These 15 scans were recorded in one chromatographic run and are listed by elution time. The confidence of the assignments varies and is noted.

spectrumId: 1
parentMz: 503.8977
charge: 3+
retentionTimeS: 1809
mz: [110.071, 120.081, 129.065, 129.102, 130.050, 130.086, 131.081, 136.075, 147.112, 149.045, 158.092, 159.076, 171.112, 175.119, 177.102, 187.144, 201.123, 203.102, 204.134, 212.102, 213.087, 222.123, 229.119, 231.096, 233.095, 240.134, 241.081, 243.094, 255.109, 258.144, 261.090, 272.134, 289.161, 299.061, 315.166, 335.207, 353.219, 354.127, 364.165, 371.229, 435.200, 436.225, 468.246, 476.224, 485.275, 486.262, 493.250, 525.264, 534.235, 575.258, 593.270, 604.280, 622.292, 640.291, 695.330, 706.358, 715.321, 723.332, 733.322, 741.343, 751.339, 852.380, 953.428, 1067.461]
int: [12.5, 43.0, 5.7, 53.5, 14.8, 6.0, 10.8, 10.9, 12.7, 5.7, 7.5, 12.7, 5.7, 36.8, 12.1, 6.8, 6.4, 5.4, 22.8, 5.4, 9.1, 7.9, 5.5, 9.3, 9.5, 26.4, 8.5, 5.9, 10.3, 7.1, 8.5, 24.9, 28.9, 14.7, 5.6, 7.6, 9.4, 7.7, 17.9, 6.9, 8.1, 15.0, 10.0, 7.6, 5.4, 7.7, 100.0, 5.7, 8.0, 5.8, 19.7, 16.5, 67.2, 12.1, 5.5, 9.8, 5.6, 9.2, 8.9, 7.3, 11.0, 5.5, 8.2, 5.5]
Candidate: EKLN[Deamidated]GDTEEGFNR 98%
Matched intensity: 55% | From protein: ATP-dependent RNA helicase DDX50 (DDX50, Q9BQ39) | Residues: 68-80 | Precursor neutral mass: 1508.671 Da | Order not shown by the fragments: E1-K2, N4-D6
Labelled peaks:
120.081 → F immonium
158.092 → y1-NH3
175.119 → y1
201.123 → int LN[Deamidated]-CO
203.102 → int TE-CO
213.087 → int TE-H2O
229.119 → int LN[Deamidated]
231.096 → int TE
240.134 → b2-H2O
258.144 → b2
272.134 → y2-NH3
289.161 → y2
353.219 → b3-H2O
371.229 → b3
436.225 → y3
468.246 → b4-H2O
476.224 → y4-NH3
493.250 → y4
525.264 → b5-H2O
604.280 → y5-H2O
622.292 → y5
640.291 → b6-H2O
733.322 → y6-H2O
741.343 → b7-H2O
751.339 → y6
852.380 → y7

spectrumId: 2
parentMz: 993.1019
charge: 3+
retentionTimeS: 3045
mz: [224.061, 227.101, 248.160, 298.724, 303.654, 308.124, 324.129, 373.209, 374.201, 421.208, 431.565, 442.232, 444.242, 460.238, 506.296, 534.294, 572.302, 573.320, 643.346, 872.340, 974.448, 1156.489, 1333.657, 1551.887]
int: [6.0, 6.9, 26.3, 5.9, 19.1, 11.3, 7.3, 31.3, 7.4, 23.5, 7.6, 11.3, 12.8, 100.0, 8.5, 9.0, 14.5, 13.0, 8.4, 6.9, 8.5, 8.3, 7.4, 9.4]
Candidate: EHASC[Carbamidomethyl]GQTGVENMQNTQAM[Oxidation]ELAGAAPEK with an M+2 precursor 40%; else EHASC[Carbamidomethyl]GQTGVENM[Oxidation]QNTQAMELAGAAPEK with an M+2 precursor 20%; else anything else 40%
Precursor neutral mass: 2976.284 Da (M+2 peak)
Labelled peaks (best match):
373.209 → y3
444.242 → y4
572.302 → y6
643.346 → y7
1156.489 → b11

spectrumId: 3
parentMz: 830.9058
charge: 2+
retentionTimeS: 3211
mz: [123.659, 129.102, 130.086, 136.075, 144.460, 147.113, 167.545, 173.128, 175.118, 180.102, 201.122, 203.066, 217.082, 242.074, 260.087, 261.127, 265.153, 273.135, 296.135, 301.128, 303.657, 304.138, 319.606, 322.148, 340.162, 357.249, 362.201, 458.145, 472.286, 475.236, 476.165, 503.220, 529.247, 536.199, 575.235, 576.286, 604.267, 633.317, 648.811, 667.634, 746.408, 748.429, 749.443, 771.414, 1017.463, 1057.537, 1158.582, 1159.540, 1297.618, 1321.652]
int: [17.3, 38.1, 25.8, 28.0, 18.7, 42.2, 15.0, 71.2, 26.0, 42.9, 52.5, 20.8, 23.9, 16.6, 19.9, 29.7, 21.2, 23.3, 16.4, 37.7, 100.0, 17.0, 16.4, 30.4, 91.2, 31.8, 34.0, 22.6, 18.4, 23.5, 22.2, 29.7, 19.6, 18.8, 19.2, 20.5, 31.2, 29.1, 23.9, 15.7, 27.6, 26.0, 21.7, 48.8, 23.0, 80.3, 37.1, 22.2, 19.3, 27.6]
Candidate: TTHYTPLAC[Carbamidomethyl]GSN[Deamidated]PLK 55%; else anything else 45%
Precursor neutral mass: 1659.797 Da
Labelled peaks:
129.102 → y1-H2O
130.086 → y1-NH3
136.075 → Y immonium
147.113 → y1
260.087 → int GSN[Deamidated]
322.148 → b3-H2O
340.162 → b3
357.249 → y3
503.220 → b4
604.267 → b5
1057.537 → y10
1158.582 → y11
1321.652 → y12

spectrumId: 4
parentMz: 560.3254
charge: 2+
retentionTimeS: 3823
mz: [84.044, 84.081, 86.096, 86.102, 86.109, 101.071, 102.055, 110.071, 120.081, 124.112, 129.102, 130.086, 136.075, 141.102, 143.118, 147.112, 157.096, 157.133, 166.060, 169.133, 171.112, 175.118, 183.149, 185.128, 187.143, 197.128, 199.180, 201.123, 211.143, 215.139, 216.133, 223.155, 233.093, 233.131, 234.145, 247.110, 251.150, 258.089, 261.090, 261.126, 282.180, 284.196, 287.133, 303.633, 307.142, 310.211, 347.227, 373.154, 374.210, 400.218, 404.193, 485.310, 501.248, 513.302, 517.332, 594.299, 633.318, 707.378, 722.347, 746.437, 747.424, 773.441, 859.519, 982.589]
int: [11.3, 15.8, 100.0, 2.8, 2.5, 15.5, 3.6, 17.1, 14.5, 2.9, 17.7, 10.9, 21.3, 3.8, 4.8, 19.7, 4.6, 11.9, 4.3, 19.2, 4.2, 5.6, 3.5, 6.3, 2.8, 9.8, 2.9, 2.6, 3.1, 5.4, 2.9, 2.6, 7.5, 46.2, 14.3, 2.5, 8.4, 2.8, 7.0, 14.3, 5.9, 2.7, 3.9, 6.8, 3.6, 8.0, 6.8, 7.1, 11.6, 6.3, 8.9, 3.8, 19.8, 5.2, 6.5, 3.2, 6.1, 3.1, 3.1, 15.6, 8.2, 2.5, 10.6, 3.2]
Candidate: M[Oxidation]LITQGLISK 99%
Matched intensity: 60% | From protein: OCIA domain-containing protein 1 (OCIAD1, Q9NX40) | Residues: 55-64 | Precursor neutral mass: 1118.636 Da | Order not shown by the fragments: M1-L2, T4-Q5, G6-L7
Labelled peaks:
84.044 → Q-NH3 immonium
84.081 → K-NH3 immonium
86.096 → L/I immonium
101.071 → Q immonium
129.102 → y1-H2O
130.086 → y1-NH3
143.118 → int GL-CO
147.112 → y1
171.112 → int GL
187.143 → int IT-CO
197.128 → b2-CH4SO
201.123 → int IS
215.139 → int IT
216.133 → y2-H2O
233.131 → a2
234.145 → y2
261.126 → b2
284.196 → int GLI
287.133 → int TQG
310.211 → b3-CH4SO
347.227 → y3
374.210 → b3
400.218 → int ITQG
517.332 → y5
746.437 → y7
859.519 → y8

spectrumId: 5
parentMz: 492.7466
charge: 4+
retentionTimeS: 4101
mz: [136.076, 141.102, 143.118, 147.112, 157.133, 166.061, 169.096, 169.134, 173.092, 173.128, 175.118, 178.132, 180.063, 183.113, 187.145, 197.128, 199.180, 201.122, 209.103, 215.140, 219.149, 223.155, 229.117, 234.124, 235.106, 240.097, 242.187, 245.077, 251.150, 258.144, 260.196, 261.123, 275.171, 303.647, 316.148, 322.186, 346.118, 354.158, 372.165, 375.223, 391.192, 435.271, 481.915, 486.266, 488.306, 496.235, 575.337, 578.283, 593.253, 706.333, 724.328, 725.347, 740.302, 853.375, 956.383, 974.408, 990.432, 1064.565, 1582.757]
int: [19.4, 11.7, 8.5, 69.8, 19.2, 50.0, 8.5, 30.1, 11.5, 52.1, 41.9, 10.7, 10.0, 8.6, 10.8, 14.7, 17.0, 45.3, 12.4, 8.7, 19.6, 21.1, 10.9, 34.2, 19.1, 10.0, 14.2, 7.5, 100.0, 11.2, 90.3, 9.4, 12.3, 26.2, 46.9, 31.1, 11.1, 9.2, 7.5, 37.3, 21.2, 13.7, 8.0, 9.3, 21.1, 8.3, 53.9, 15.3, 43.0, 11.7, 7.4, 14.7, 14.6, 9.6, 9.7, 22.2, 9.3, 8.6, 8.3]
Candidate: IHALC[Carbamidomethyl]EEHFSPASLDLK with an M+1 precursor 99%
Matched intensity: 40% | From protein: Endoribonuclease Dicer (DICER1, Q9UPY3) | Residues: 355-371 | Precursor neutral mass: 1966.957 Da (M+1 peak) | Order not shown by the fragments: I1-H2, C5-A12
Labelled peaks:
147.112 → y1
223.155 → a2
242.187 → y2-H2O
251.150 → b2
260.196 → y2
316.148 → int SLD
322.186 → b3
372.165 → int HFS
375.223 → y3
435.271 → b4
488.306 → y4
575.337 → y5
706.333 → b6-H2O

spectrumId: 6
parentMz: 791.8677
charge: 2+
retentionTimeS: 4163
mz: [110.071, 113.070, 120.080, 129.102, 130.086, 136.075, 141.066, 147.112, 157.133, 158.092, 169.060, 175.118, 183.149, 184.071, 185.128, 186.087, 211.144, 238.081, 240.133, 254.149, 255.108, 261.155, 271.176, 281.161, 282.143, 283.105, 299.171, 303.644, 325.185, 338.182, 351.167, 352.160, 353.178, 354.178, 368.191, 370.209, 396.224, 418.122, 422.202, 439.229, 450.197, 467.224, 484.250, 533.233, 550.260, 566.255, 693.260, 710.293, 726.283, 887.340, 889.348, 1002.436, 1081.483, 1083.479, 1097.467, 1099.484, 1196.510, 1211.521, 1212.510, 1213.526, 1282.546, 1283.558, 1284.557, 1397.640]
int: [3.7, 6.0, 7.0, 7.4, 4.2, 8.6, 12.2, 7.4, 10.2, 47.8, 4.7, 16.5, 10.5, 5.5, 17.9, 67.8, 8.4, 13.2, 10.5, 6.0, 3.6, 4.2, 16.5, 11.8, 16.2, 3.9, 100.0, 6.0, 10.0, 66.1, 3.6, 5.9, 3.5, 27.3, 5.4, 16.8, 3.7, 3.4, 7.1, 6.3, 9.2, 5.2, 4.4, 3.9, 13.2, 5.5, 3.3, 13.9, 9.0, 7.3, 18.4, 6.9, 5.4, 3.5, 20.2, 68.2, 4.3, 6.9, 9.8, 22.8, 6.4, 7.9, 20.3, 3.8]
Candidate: no peptide assigned
Precursor neutral mass: 1581.721 Da

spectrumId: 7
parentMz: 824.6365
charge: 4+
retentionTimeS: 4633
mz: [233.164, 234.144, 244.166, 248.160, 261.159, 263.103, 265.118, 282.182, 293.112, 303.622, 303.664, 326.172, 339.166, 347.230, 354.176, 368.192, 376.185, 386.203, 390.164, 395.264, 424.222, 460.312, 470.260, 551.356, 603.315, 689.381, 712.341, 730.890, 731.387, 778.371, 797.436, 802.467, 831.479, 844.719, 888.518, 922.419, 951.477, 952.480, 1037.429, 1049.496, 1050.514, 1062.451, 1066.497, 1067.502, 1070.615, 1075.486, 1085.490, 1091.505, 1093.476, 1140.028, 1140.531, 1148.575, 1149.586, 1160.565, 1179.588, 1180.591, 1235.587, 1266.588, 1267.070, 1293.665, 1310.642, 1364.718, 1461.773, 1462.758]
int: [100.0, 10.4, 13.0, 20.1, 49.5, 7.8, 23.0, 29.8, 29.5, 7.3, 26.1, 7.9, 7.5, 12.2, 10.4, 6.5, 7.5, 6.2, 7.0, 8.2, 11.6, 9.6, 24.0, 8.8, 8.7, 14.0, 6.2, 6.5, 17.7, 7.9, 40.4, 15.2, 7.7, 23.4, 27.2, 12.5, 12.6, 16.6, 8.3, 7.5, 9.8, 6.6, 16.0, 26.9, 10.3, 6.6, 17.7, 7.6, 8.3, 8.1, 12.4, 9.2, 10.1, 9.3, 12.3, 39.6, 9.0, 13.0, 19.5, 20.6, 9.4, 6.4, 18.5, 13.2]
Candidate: FLYEPLPVESHLDHC[Carbamidomethyl]M[Oxidation]HDHFNAEIVTK with an M+1 precursor 85%; else anything else 15%
Matched intensity: 25% | From protein: U5 small nuclear ribonucleoprotein 200 kDa helicase (SNRNP200, O75643) | Residues: 1717-1743 | Precursor neutral mass: 3294.517 Da (M+1 peak) | Order not shown by the fragments: F1-L2, E4-L6, P7-M16, H17-E23, T26-K27
Labelled peaks:
233.164 → a2
248.160 → y2
261.159 → b2
326.172 → int PVE
347.230 → y3
390.164 → int YEP
424.222 → b3
460.312 → y4
844.719 → y21³⁺
1310.642 → y11

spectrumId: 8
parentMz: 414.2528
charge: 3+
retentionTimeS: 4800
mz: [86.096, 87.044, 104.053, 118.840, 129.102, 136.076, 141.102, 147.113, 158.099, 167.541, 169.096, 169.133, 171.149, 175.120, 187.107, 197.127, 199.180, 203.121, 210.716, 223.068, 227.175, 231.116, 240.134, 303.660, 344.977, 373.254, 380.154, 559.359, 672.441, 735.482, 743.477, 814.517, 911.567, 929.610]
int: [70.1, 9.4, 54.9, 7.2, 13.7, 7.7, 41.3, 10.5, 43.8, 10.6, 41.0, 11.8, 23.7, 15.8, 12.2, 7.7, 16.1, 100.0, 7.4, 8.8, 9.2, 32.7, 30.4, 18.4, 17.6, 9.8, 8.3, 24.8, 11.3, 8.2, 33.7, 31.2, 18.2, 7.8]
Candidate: MVVPAALK[Carboxymethyl]VVR 75%; else anything else 25%
Precursor neutral mass: 1239.737 Da
Labelled peaks:
86.096 → L/I immonium
104.053 → M immonium
141.102 → int PA-CO
169.096 → int PA
169.133 → int VP-CO
175.120 → y1
197.127 → int VP
203.121 → a2
231.116 → b2
240.134 → int PAA
373.254 → y3
559.359 → y4
672.441 → y5
743.477 → y6
814.517 → y7
911.567 → y8

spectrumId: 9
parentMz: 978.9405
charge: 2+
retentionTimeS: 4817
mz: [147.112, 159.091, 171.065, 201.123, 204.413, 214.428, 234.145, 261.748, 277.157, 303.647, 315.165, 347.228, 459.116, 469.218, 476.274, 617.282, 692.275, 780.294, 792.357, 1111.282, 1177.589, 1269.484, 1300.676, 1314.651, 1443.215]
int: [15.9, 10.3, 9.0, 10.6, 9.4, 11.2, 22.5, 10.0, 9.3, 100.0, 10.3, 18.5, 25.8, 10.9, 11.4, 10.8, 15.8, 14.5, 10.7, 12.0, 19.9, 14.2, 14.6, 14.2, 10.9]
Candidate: C[Pyro-carbamidomethyl]AEDLAHC[Carbamidomethyl]QSNLVELSK 70%; else anything else 30%
Precursor neutral mass: 1955.866 Da
Labelled peaks:
147.112 → y1
234.145 → y2
315.165 → int SNL
347.228 → y3
459.116 → b4
476.274 → y4
780.294 → b7
1177.589 → y10
1269.484 → b11
1314.651 → y11

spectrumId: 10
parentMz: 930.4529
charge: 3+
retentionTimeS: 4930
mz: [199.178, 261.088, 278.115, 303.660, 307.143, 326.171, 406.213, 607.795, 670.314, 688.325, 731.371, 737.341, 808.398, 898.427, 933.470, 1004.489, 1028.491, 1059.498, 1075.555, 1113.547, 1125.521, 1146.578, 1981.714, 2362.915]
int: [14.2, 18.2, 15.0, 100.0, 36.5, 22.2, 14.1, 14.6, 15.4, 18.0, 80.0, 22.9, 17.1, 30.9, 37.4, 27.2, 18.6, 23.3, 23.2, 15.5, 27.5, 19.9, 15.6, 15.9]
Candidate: YNPSSHVLSGAC[Carbamidomethyl]AGAVAAAATTPLDVC[Carbamidomethyl]K with an M+1 precursor 90%
Matched intensity: 53% | From protein: Mitoferrin-2 (SLC25A28, Q96A46) | Residues: 259-286 | Precursor neutral mass: 2788.337 Da (M+1 peak) | Order not shown by the fragments: Y1-N2, P3-L8, S9-A11, C12-A17, P23-D25, C27-K28
Labelled peaks:
261.088 → b2-NH3
278.115 → b2
307.143 → y2
326.171 → int PLD
406.213 → y3
731.371 → y6
898.427 → b8
933.470 → y8
1004.489 → y9
1075.555 → y10
1113.547 → b11
1146.578 → y11

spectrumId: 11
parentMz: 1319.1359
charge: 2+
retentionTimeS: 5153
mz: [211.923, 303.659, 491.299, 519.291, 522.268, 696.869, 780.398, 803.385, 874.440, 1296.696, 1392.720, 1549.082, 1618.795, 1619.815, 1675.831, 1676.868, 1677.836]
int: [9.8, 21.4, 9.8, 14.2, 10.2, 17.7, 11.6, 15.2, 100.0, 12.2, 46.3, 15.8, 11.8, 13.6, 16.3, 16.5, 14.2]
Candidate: ETIQGTGSWGPEPPGPGIPPAYSSPR with an M+2 precursor 40%; else ETIQ[Deamidated]GTGSWGPEPPGPGIPPAYSSPR with an M+1 precursor 20%; else anything else 40%
Precursor neutral mass: 2636.257 Da (M+2 peak)
Labelled peaks (best match):
519.291 → int PPGPGI
696.869 → y14²⁺
874.440 → y8
1392.720 → y14
1618.795 → y16
1675.831 → y17

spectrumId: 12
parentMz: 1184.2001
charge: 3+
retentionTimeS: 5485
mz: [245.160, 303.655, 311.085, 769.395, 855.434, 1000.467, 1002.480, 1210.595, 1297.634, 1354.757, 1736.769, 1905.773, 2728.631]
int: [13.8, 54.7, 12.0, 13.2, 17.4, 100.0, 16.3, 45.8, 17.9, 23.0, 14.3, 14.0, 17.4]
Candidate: IPQDSIAEIYNQC[Carbamidomethyl]EEQGM[Oxidation]ESPLPAEDDNAIR with an M+2 precursor 55%; else anything else 45%
Precursor neutral mass: 3549.578 Da (M+2 peak)
Labelled peaks:
1000.467 → y9
1210.595 → y11
1297.634 → y12

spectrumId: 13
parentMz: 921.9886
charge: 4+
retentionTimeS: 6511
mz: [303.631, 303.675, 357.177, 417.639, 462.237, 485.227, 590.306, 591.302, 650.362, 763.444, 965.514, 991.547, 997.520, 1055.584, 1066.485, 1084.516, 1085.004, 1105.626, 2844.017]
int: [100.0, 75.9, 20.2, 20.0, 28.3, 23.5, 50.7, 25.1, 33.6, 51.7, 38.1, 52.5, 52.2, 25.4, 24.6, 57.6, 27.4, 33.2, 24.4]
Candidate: TLAHGAVLLDLDQQTLPGVAHQVVEQM[Oxidation]VISDQIK with an M+2 precursor 40%; else TLAHGAVLLDLDQQ[Deamidated]TLPGVAHQVVEQM[Oxidation]VISDQIK with an M+1 precursor 5%; else TLAHGAVLLDLDQ[Deamidated]QTLPGVAHQVVEQM[Oxidation]VISDQIK with an M+1 precursor 5%; else anything else 50%
Precursor neutral mass: 3683.925 Da (M+2 peak)
Labelled peaks (best match):
357.177 → int LDQ
462.237 → b5-H2O
590.306 → y5
650.362 → b7
763.444 → b8
991.547 → b10
997.520 → y18²⁺

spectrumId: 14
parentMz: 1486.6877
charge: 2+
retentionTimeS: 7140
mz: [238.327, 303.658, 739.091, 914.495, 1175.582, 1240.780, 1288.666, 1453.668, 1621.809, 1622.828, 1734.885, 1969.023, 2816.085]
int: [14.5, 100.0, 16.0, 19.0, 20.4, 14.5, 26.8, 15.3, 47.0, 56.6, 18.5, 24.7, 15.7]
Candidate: DYEFM[Oxidation]WN[Deamidated]PHLGYILTC[Carbamidomethyl]PSNLGTGLR with an M+1 precursor 50%; else DYEFM[Oxidation]WNPHLGYILTC[Carbamidomethyl]PSNLGTGLR with an M+2 precursor 5%; else anything else 45%
Precursor neutral mass: 2971.361 Da (M+1 peak)
Labelled peaks (best match):
914.495 → y9
1175.582 → y11
1288.666 → y12
1621.809 → y15
1969.023 → y18

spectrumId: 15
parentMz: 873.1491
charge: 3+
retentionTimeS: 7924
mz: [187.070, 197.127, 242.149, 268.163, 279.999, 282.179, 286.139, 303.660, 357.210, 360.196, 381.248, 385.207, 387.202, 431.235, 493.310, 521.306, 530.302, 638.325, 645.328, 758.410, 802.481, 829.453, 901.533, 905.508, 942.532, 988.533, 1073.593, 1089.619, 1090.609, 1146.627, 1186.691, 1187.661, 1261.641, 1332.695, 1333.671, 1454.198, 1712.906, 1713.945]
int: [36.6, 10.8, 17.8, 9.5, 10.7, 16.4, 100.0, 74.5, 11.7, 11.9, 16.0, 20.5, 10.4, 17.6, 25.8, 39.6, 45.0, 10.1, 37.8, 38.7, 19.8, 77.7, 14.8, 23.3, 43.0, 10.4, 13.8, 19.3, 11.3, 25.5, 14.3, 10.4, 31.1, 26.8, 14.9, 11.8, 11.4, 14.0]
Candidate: GEVVPLGPGVPALVAN[Deamidated]GFLALDVAANR 98%
Matched intensity: 75% | From protein: Uncharacterized protein KIAA2013 (KIAA2013, Q8IYS2) | Residues: 80-106 | Precursor neutral mass: 2616.425 Da | Order not shown by the fragments: G1-E2, P5-V10, P11-A12, A25-R27
Labelled peaks:
187.070 → b2
197.127 → int VP
242.149 → int VAA
268.163 → int PLG
282.179 → int PAL
286.139 → b3
357.210 → a4
360.196 → y3
381.248 → int VPAL
385.207 → b4
431.235 → y4
521.306 → int PLGPGV
530.302 → y5
645.328 → y6
758.410 → y7
829.453 → y8
905.508 → b10
942.532 → y9
1073.593 → b12
1089.619 → y10
1146.627 → y11
1186.691 → b13
1261.641 → y12
1332.695 → y13
1712.906 → y17

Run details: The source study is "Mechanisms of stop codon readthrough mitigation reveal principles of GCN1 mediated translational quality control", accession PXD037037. The study's record names Caenorhabditis elegans and Homo sapiens. The digesting enzyme was trypsin. Instrument: Q Exactive HF (fragmentation by HCD).